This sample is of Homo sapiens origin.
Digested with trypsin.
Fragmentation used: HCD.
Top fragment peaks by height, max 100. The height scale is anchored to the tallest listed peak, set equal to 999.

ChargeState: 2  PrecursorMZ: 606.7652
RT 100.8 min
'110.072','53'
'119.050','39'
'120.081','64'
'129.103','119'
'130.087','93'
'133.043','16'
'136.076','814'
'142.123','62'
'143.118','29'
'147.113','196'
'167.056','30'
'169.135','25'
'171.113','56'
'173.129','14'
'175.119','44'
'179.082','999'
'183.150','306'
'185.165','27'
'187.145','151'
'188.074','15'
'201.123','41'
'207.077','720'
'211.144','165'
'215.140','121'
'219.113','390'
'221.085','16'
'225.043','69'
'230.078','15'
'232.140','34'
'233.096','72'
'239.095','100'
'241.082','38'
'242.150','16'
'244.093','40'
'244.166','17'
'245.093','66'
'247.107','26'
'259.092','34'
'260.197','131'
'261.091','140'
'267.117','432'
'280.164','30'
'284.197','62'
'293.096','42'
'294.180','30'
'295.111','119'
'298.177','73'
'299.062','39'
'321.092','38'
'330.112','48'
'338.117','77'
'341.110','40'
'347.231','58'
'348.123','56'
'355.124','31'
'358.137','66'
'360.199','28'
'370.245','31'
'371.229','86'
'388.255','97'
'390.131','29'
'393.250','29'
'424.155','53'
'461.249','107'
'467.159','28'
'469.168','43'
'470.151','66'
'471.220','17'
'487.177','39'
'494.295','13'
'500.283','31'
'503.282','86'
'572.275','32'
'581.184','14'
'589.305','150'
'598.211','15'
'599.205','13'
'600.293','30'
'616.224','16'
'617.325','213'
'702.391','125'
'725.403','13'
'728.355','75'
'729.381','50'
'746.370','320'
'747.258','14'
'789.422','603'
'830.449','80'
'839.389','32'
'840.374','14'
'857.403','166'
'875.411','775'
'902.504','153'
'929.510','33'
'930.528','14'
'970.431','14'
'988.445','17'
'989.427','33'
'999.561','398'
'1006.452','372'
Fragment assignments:
y1-H2O	129.103
y1-NH3	130.087
Imm-Y	136.076
y1	147.113
a1	179.082
b1	207.077
int ND	230.078
int ME-CO	233.096
int EE-H2O	241.082
int QL	242.150
int EN	244.093
int EE	259.092
y2	260.197
int ME	261.091
b2	338.117
int NDQ	358.137
y3-H2O	370.245
y3-NH3	371.229
y3	388.255
int MEE	390.131
b3	467.159
int NDQL	471.220
int ENDQ	487.177
y4	503.282
y5-NH3	600.293
y5	617.325
y6-H2O	728.355
y6	746.370
y7-H2O	857.403
y7	875.411
y8-H2O	988.445
y8-NH3	989.427
y8	1006.452
ID: (+43.01)-YMEENDQLK, almost certain, 99%
PTMs: carbamylation on the N-terminus; Molecular formula: C50H77N13O20S; Calculated mass: 1211.5129 Da; Error: +2.5 ppm; Intensity explained: 53%; Backbone bonds with an ion: 8 of 8; Organism: Homo sapiens; Measured neutral mass: 1211.516 Da